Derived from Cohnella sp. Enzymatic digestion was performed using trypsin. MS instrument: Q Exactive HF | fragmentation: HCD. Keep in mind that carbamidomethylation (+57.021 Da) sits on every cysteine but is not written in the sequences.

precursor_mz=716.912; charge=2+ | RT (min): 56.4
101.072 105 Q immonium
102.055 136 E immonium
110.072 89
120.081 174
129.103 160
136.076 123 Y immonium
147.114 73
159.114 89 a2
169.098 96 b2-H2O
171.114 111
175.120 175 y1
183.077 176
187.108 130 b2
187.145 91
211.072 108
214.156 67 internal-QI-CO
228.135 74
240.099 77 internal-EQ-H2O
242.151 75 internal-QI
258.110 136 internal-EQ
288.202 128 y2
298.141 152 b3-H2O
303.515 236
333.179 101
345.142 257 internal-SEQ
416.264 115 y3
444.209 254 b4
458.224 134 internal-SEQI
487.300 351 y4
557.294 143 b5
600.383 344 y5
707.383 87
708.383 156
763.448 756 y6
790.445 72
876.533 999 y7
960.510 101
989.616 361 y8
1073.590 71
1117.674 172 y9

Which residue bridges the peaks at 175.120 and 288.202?
That is a gap of 113.082, so it matches leucine or isoleucine (L/I) (residue mass 113.084).

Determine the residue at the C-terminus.
Arginine, written R.

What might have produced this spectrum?
VSEQILYLAQLR
ID confidence: confident
Alternatives: none in contention